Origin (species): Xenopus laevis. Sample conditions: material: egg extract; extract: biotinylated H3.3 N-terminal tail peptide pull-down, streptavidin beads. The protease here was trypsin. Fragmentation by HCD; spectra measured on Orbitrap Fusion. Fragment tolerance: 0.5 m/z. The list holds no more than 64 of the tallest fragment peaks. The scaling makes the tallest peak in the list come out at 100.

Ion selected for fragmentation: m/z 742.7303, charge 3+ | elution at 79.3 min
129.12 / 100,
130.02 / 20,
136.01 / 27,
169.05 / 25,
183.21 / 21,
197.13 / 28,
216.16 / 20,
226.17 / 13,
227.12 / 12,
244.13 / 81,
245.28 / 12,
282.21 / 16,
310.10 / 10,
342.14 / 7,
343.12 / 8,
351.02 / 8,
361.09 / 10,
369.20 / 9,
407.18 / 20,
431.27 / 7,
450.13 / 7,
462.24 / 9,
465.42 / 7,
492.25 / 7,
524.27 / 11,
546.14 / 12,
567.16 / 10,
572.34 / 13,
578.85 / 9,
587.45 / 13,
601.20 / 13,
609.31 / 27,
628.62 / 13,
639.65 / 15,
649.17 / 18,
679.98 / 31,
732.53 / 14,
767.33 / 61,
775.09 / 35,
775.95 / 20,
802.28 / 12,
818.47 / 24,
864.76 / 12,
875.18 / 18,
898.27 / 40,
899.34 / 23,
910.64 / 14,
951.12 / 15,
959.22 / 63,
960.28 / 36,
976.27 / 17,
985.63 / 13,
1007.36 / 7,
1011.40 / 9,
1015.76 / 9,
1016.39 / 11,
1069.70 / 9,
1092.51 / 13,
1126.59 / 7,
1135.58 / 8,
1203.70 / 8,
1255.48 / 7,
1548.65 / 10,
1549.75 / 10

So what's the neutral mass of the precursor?
2225.169 Da, the result of (m/z minus 1.00728) times 3.

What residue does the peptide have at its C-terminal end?
K = lysine.

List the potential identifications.
VPLPALSPTMQMGTIARWEK, probability 0.99

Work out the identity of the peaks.
462.24 y3, 802.28 y6, 1548.65 y13, 775.09 y13(2+), 818.47 y14(2+), 875.18 y15(2+), 910.64 y16(2+), 959.22 y17(2+), 639.65 y17(3+), 1015.76 y18(2+), 197.13 b2, 310.10 b3, 407.18 b4, 1007.36 b10, 1135.58 b11, 976.27 b18(2+), 129.12 y1-H2O, 169.05 a2, 282.21 a3, 450.13 a5, 546.14 y14(3+) or y9(2+), 601.20 y4-NH3 or y10-H2O(2+), 1549.75 y13 iso1

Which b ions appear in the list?
b2, b3, b4, b10, b11 and b18.

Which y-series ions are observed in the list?
y3, y6, y13, y14, y15, y16, y17 and y18.